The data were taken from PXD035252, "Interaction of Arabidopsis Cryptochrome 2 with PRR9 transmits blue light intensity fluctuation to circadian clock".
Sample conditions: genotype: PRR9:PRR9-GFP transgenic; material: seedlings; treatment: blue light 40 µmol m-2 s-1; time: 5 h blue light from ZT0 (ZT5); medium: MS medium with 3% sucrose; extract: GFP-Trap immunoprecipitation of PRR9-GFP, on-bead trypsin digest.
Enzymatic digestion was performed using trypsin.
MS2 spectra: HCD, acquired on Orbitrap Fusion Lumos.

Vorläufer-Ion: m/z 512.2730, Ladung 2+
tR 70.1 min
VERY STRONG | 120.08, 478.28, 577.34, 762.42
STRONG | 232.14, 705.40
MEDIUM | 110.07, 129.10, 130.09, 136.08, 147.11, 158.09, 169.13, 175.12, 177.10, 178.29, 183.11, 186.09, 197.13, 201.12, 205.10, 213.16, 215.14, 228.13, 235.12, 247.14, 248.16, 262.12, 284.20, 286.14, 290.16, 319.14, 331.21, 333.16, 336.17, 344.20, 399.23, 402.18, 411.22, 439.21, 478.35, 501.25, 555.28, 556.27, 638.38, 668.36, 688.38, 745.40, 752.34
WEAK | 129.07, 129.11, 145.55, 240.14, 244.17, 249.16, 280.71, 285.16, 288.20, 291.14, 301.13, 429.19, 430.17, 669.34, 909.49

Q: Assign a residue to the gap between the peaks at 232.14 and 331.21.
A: The interval measures 99.07 and matches valine (V), residue mass 99.07.

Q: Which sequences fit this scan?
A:
#1 GGFGQVFVGR [high, 99%]

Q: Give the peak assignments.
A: y1 (175.12), y2 (232.14), y3 (331.21), y4 (478.28), y5 (577.34), y6 (705.40), y7 (762.42), y8 (909.49), b3 (262.12), b4 (319.14), y1-17 (158.09), y6-17 (688.38), y7-17 (745.40), b4-18 (301.13), b5-18 (429.19), b5-17 (430.17), a4 (291.14), internal-GF-28 (177.10), internal-GQ (186.09), internal-GF (205.10), internal-QV (228.13), internal-VF (247.14), internal-GQV (285.16), internal-FGQ (333.16), imm. F (120.08)

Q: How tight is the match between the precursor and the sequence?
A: Expected m/z 512.2722; deviation +1.6 ppm.